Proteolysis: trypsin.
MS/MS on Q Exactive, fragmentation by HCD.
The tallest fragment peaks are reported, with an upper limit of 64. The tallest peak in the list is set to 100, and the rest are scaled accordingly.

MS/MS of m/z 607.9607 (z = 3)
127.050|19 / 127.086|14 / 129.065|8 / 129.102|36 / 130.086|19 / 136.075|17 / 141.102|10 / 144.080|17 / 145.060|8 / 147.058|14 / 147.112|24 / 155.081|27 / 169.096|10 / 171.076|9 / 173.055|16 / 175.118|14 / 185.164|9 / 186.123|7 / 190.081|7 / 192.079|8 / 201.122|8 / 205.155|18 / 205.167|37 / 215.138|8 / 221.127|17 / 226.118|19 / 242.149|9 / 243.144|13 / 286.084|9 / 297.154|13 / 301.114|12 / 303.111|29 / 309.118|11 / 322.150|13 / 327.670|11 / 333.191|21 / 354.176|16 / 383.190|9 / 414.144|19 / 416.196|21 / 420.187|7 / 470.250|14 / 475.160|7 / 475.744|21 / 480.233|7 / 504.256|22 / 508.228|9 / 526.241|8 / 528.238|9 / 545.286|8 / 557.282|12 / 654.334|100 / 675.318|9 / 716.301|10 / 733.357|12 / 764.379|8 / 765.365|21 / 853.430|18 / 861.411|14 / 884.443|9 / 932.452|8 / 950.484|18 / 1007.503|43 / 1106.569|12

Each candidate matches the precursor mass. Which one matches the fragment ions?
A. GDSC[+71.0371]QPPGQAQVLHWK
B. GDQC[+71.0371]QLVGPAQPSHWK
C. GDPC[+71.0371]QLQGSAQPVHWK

GDQC[+71.0371]QLVGPAQPSHWK, labeled B. Matches among the b and y ions: 4 for A, 16 for B and 4 for C.

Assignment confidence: 0.90
Labelled peaks: internal GP-28 (127.09), y1-18 (129.10), y1-17 (130.09), internal PA-28 (141.10), a2 (145.06), y1 (147.11), internal GP (155.08), internal PA (169.10), b2 (173.06), internal QP (226.12), internal QL (242.15), internal PAQ (297.15), b3 (301.11), internal QC[+71.0371] (303.11), internal PSH (322.15), y5^2 (327.67), y2 (333.19), internal GPAQ (354.18), y6-17^2 (383.19), internal C[+71.0371]QL (416.20), y3 (470.25), b4 (475.16), y8^2 (475.74), y9^2 (504.26), internal PSHW (508.23), y4 (557.28), y5 (654.33), b6 (716.30), y6-18 (764.38), y6-17 (765.37), y7 (853.43), y8 (950.48), y9 (1007.50), y10 (1106.57)